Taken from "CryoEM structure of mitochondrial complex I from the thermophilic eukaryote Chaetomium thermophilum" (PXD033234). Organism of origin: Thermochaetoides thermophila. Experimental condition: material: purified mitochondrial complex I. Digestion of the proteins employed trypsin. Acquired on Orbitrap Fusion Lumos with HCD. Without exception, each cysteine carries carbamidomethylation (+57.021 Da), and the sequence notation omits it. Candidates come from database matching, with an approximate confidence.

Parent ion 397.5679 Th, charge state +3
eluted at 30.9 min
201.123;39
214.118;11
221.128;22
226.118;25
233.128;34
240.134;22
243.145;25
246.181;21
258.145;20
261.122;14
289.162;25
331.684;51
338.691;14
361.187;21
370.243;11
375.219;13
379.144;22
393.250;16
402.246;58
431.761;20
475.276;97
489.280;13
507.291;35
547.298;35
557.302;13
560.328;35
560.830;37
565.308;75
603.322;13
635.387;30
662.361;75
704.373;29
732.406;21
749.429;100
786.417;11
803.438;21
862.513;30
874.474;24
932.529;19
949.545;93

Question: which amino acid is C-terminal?
K, lysine.

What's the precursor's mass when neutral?
The neutral mass is 1189.682 Da, from (m/z − 1.00728) × 3.

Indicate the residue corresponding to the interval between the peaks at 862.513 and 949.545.
They sit 87.032 apart, and that matches serine (S) (residue mass 87.032).

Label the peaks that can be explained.
internal-IS at 201.123; internal-GIS-H2O at 240.134; internal-NK at 243.145; y2 at 246.181; internal-GIS at 258.145; internal-NFV at 361.187; y6^2+ at 375.219; y3 at 393.250; y7^2+ at 431.761; y8^2+ at 475.276; y4-H2O at 489.280; y4 at 507.291; y10^2+ at 560.328; y10^2+ 13C at 560.830; y5 at 635.387; y6-NH3 at 732.406; y6 at 749.429; y7 at 862.513; y8 at 949.545

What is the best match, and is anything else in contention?
1) AGISLNKNFVK (confidence 99%)

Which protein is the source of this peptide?
Glyceraldehyde-3-phosphate dehydrogenase (CTHT_0004880, G0RXZ8, Chaetomium thermophilum), residues 298 to 308.

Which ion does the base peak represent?
The ion observed at m/z 749.429 is y6. It represents the last 6 residues (NKNFVK), charge 1+.

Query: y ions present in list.
y2, y3, y4, y5, y6, y7, y8 and y10.